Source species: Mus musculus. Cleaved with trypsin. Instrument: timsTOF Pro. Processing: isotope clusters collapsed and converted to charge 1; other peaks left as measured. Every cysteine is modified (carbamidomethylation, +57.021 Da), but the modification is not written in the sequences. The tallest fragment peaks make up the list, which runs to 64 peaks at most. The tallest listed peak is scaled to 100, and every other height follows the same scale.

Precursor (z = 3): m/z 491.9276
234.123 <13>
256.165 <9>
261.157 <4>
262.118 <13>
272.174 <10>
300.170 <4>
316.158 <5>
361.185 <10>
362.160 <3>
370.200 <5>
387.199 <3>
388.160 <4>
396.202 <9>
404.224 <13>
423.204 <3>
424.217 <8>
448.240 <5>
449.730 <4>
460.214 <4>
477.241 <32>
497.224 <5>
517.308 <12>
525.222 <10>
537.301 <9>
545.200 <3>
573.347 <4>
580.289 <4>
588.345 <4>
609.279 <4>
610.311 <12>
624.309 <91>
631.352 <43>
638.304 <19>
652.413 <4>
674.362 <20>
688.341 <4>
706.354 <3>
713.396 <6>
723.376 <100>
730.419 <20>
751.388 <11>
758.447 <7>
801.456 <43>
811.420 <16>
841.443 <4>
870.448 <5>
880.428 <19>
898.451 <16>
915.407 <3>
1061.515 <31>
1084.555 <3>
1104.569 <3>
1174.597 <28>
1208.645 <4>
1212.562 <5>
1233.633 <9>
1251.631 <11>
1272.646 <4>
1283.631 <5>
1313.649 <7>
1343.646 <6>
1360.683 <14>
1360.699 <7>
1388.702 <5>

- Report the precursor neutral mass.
  1472.761 Da. Working: subtract the proton mass 1.00728 from the m/z, then multiply by 3.

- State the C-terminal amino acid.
  That is lysine (K).

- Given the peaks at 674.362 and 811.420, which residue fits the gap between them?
  For a gap of 137.058, the match is histidine (H), with residue mass 137.059.

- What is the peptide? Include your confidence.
  LWIYSHHIYNK
Probability correct: 0.99

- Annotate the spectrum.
  y2 261.16, y3 424.22, y4 537.30, y5 674.36, y6 811.42, y7 898.45, y7++ 449.73, y8 1061.52, y9 1174.60, y10 1360.68, b2 300.17, y10-NH3 1343.65, a2 272.17, int. YSH 388.16, int. YSHH 525.22

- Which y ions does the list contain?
  y2, y3, y4, y5, y6, y7, y8, y9 and y10.

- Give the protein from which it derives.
  RWD domain-containing protein 2B (Rwdd2b, Q99M03), residues 161 to 171.

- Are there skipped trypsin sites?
  It has none.

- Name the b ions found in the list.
  b2.